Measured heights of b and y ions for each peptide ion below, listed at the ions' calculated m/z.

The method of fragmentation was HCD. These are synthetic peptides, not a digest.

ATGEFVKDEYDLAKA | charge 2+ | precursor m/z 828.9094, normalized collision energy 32
173.092 17 b2
218.150 100 y2
230.114 3 b3
289.187 32 y3
359.156 25 b4
402.271 19 y4
489.232 2 b9^2+
506.225 21 b5
517.298 7 y5
526.767 4 y9^2+
576.301 1 y10^2+
605.293 16 b6
628.278 11 b11^2+
649.835 8 y11^2+
680.361 7 y6
684.820 2 b12^2+
733.388 5 b7
742.867 14 y13^2+
784.386 3 b14^2+
793.391 16 y14^2+
809.404 7 y7
848.415 12 b8
924.431 17 y8
977.457 13 b9
1052.526 31 y9
1140.521 6 b10
1151.594 14 y10
1255.548 41 b11
1298.663 12 y11
1368.632 12 b12
1439.669 14 b13
1484.727 4 y13

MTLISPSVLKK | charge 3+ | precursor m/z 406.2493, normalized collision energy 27
147.113 10 y1
233.095 23 b2
275.208 10 y2
336.226 35 y6^2+
346.180 6 b3
379.742 30 y7^2+
388.292 15 y3
436.284 15 y8^2+
459.264 4 b4
487.360 12 y4
492.826 13 y9^2+
543.350 17 y10^2+
546.296 3 b5
574.392 18 y5
671.445 55 y6
758.477 100 y7
871.561 46 y8

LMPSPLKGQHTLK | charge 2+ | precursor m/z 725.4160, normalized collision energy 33
147.113 8 y1
245.132 16 b2
260.197 10 y2
361.245 8 y3
406.243 5 y7^2+
462.785 2 y8^2+
498.303 6 y4
511.311 58 y9^2+
554.827 20 y10^2+
595.821 3 b11^2+
603.354 100 y11^2+
626.362 2 y5
652.363 1 b12^2+
668.874 15 y12^2+
683.383 23 y6
811.478 15 y7
924.562 5 y8
1021.615 29 y9
1089.587 2 b10
1108.647 8 y10
1205.700 33 y11

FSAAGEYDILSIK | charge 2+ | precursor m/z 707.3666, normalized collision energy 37
147.113 50 y1
235.108 71 b2
260.197 29 y2
306.145 41 b3
347.229 100 y3
377.182 6 b4
460.313 74 y4
573.397 38 y5
688.424 24 y6
851.487 32 y7
980.530 9 y8
1037.551 41 y9
1108.589 21 y10
1179.626 12 y11
1266.658 6 y12

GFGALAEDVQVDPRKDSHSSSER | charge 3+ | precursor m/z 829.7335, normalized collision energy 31
175.119 8 y1
205.097 9 b2
262.119 21 b3
333.156 12 b4
446.240 3 b5
643.316 100 y11^2+
700.829 2 y12^2+
702.317 2 y6
789.349 8 y7
814.393 5 y14^2+
863.927 8 y15^2+
921.440 6 y16^2+
985.962 9 y17^2+
1021.480 15 y18^2+
1078.022 6 y19^2+
1142.052 2 y21^2+
1285.624 5 y11

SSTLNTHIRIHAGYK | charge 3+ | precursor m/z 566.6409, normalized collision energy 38
147.113 100 y1
175.071 48 b2
276.119 8 b3
310.176 29 y2
367.198 57 y3
422.743 10 y7^2+
438.235 67 y4
479.285 9 y8^2+
547.815 40 y9^2+
575.294 23 y5
598.338 41 y10^2+
630.844 7 b11^2+
655.360 91 y11^2+
688.378 11 y6
711.902 52 y12^2+
762.426 29 y13^2+
805.942 9 y14^2+
844.479 34 y7
957.563 33 y8
1094.622 18 y9
1195.669 10 y10
1309.712 10 y11

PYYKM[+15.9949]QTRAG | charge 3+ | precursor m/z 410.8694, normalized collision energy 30
147.076 4 y2
261.123 36 b2
276.644 4 b4^2+
303.178 16 y3
404.211 100 y7^2+
424.187 9 b3
485.742 89 y8^2+
532.284 82 y5
552.282 7 b4
567.274 86 y9^2+
679.319 68 y6
807.414 32 y7
970.477 4 y8

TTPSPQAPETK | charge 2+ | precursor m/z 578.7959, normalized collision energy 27
203.103 15 b2
248.160 4 y2
385.706 34 y7^2+
429.222 3 y8^2+
474.256 5 y4
477.748 100 y9^2+
528.272 3 y10^2+
545.293 3 y5
770.404 24 y7
857.436 5 y8
954.489 33 y9

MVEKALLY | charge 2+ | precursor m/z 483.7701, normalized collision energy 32
182.081 100 y1
231.116 39 b2
295.165 24 y2
336.691 2 b6^2+
360.159 9 b3
408.249 2 y3
479.286 2 y4
488.254 12 b4
559.291 33 b5
607.381 16 y5
672.375 55 b6
736.424 43 y6
785.459 15 b7
835.492 18 y7

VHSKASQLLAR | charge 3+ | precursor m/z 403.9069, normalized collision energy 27
175.119 17 y1
180.124 2 y3^2+
236.666 5 y4^2+
237.135 68 b2
246.156 37 y2
305.669 2 b6^2+
324.167 5 b3
359.240 100 y3
369.698 2 b7^2+
426.240 5 b8^2+
443.777 12 y8^2+
452.262 2 b4
472.324 90 y4
487.293 100 y9^2+
523.299 5 b5
555.823 54 y10^2+
600.383 15 y5
687.415 24 y6
738.389 5 b7
758.452 49 y7
886.547 5 y8
973.579 5 y9

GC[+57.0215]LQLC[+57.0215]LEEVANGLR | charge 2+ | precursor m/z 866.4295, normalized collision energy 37
175.119 22 y1
218.059 81 b2
288.203 4 y2
331.143 38 b3
345.224 11 y3
444.233 1 y8^2+
459.202 8 b4
459.267 13 y4
530.305 29 y5
572.286 6 b5
629.373 30 y6
758.416 37 y7
887.458 48 y8
1000.542 44 y9
1160.573 100 y10
1273.657 65 y11
1401.715 19 y12
1514.800 5 y13